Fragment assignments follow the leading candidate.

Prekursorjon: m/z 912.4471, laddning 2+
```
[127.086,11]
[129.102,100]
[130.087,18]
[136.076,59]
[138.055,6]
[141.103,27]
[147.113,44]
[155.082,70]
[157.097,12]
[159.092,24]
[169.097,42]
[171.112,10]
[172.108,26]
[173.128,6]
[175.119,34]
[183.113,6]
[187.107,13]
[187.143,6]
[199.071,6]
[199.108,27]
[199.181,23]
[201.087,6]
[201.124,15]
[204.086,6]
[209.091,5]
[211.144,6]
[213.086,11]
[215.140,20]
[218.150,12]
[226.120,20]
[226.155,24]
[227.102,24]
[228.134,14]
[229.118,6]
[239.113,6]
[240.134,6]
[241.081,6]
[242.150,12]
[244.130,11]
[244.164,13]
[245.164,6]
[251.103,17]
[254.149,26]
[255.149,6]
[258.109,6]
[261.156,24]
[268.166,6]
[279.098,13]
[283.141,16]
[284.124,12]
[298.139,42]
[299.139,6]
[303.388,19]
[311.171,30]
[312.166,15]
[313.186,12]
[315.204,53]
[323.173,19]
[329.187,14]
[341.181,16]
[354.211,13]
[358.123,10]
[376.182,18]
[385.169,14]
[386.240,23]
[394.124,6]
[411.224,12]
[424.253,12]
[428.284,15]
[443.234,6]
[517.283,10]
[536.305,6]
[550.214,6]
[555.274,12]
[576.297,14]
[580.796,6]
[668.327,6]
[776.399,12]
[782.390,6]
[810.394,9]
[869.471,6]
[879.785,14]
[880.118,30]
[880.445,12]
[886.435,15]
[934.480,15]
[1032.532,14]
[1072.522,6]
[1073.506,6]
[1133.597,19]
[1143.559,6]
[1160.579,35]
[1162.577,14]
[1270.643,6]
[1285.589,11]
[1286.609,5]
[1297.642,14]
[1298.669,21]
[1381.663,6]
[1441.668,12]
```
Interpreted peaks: 175.12 [y1 +R], 329.19 [y3 +PG], 443.23 [y4 +N], 869.47 [y8], 1032.53 [y9 +Y], 1133.60 [y10 +T], 1270.64 [y11 +H], 279.10 [b2 +DY], 1381.66 [b12], 312.17 [y3-NH3], 251.10 [a2], 136.08 [immonium Y]
Peptide call: DYFGAHTYELLANPGR
Confidence: fairly high, 90%
Alternatives: n/a
Modifications: none
Calculated monoisotopic mass: 1822.8638 Da
Bonds covered: 8 of 15
Protein match: 6-phosphogluconate dehydrogenase, decarboxylating (PGD, A0ABI8A0Y7)
Organism: Felis catus
Observed mass: 1822.880 Da

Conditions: Organism(s): Felis catus. Recorded for this sample: material: brain tissue; health: healthy. The proteins were cleaved with trypsin. Fragmentation: HCD; instrument: Q Exactive HF.